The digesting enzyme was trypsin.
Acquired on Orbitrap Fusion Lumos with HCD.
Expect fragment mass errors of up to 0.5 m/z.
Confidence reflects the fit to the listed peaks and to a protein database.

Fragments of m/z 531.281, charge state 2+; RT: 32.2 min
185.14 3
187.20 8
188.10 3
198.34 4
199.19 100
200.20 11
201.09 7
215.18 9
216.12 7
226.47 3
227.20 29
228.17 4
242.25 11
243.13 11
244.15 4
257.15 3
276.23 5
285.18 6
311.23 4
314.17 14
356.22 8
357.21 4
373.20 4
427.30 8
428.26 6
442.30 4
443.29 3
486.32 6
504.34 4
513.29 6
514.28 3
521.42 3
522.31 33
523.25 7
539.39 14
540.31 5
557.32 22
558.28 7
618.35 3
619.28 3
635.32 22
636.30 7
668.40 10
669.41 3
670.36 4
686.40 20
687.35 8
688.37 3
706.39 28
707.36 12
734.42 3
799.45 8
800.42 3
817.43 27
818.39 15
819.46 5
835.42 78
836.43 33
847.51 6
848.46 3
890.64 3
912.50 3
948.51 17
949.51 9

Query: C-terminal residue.
M, methionine.

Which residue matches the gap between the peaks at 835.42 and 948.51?
The gap comes to 113.09. The residue that fits is leucine or isoleucine (L/I), residue mass 113.08.

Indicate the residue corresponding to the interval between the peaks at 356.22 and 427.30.
The difference is 71.08, which corresponds to alanine (A), residue mass 71.04.

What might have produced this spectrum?
IIEALKDEM
Confidence: 0.99

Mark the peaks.
199.19 a2
227.20 b2
356.22 b3
427.30 b4
504.34 y4-H2O
618.35 y5-NH3
635.32 y5
636.30 y5 isotope
668.40 b6
669.41 b6 isotope
706.39 y6
707.36 y6 isotope
817.43 y7-H2O
835.42 y7
836.43 y7 isotope
912.50 b8
948.51 y8
949.51 y8 isotope